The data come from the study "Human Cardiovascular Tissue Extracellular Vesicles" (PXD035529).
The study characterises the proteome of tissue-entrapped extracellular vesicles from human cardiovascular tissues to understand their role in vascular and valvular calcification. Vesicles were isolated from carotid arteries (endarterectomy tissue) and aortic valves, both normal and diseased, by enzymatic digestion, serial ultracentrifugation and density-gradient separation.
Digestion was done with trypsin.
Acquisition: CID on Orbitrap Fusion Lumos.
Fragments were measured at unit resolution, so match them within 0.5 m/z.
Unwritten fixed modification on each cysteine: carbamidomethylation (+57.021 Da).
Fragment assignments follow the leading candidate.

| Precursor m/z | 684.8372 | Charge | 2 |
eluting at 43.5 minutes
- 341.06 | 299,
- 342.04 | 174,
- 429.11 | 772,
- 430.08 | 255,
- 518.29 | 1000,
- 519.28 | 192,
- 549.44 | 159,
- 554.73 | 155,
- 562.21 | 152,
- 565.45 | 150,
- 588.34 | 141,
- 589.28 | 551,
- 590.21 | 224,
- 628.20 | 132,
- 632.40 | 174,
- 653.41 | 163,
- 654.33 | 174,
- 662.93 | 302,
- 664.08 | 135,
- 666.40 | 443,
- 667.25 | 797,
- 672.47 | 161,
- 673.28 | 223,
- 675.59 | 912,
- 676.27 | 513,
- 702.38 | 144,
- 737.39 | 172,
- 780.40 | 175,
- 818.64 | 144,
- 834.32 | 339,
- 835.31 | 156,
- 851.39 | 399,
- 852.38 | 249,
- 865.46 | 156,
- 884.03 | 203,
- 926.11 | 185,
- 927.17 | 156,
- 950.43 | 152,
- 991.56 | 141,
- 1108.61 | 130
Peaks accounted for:
- y4, 518.29
- y5 +A, 589.28
- y6 +I, 702.38
- y7 +M(diox), 865.46
- y9 +NE, 1108.61
- y9++, 554.73
- b5, 667.25
- b6 +I, 780.40
- b7 +A, 851.39
- b7-NH3, 834.32
- precursor-H2O++, 675.59
- y4 isotope, 519.28
- y5 isotope, 590.21
- b7-NH3 isotope, 835.31
- b7 isotope, 852.38
Rank 1: FLNEM(diox)IAPVM(ox)R [90%]
Modifications: dioxidation on M5 and oxidation on M10
Elemental formula: C59H97N15O18S2
Monoisotopic mass: 1367.6577 Da
Mass error: +1.5 ppm
Share of listed intensity explained: 50%
Backbone bonds with an ion: 5 of 10
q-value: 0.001
Taxon: Homo sapiens
Order not shown by the fragments: F1-L2, N3-E4, P8-R11